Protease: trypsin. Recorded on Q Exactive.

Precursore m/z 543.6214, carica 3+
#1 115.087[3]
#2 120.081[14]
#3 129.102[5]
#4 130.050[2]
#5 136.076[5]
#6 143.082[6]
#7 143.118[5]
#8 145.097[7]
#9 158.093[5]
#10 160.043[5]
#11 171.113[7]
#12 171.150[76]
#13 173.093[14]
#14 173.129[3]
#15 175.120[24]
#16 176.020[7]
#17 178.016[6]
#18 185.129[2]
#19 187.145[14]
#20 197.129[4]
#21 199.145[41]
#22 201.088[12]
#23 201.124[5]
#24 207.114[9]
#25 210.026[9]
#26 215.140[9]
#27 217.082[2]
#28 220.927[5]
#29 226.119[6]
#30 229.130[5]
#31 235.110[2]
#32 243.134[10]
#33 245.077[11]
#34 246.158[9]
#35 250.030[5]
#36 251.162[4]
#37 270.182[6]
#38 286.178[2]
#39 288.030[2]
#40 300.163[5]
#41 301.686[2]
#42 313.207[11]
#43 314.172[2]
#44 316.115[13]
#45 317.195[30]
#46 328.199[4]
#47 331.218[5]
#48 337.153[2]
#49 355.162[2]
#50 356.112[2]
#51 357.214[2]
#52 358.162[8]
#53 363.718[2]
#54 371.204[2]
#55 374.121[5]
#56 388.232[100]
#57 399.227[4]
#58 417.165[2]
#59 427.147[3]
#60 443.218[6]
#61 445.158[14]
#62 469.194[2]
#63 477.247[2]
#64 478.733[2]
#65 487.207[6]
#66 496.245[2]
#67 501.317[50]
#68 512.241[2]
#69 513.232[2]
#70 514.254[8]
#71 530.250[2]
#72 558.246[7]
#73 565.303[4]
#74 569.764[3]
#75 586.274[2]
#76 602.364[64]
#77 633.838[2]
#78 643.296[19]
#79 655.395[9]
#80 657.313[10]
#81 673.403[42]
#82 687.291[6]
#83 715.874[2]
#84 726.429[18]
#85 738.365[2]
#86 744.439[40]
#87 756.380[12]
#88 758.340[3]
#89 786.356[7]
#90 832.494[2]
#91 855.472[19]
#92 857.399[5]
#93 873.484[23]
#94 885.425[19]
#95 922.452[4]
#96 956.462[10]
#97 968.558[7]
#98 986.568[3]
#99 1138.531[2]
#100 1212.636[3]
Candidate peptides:
  VVAEDELEAATLAAAR (confidence 99%)
Molecular formula: C69H117N19O26 | Precursor error: +0.4 ppm | Matched intensity: 81% | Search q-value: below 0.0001 | Precursor neutral mass: 1627.842 Da | Order not fixed by the main ion series: none
Interpreted peaks:
  388.232 y(4)
  171.150 a(2)
  602.364 y(6)
  501.317 y(5)
  673.403 y(7)
  199.145 b(2)
  744.439 y(8)
  317.195 y(3)
  175.120 y(1)
  873.484 y(9)
  855.472 y(9)-H2O
  885.425 b(8)
  643.296 b(6)
  726.429 y(8)-H2O
  173.093 int. AT
  187.145 int. TL-CO
  445.158 int. AEDE
  316.115 int. AED
  756.380 b(7)
  201.088 int. AE
  245.077 int. ED
  956.462 b(9)
  243.134 int. EL
  215.140 int. TL
  246.158 y(2)
  655.395 y(7)-H2O
  358.162 int. DEL
  514.254 b(5)
  968.558 y(10)-H2O
  145.097 int. AT-CO
  171.113 int. VA
  487.207 int. EDEL
  443.218 int. ELEA
  270.182 b(3)
  143.082 int. AA
  143.118 int. VA-CO
  229.130 y(2)-NH3
  374.121 int. EDE
  158.093 y(1)-NH3
  251.162 y(5)²⁺
  399.227 b(4)
  197.129 int. TL-H2O
  328.199 y(7)-H2O²⁺
  986.568 y(10)
  1212.636 y(12)-H2O
  115.087 int. AA-CO
  356.112 int. EDE-H2O
  217.082 int. ED-CO
  301.686 y(6)²⁺
  363.718 y(8)-H2O²⁺
  185.129 int. LA
  738.365 b(7)-H2O
  286.178 int. ATL
  314.172 int. LEA
  371.204 y(4)-NH3
  357.214 int. AATL
  496.245 b(5)-H2O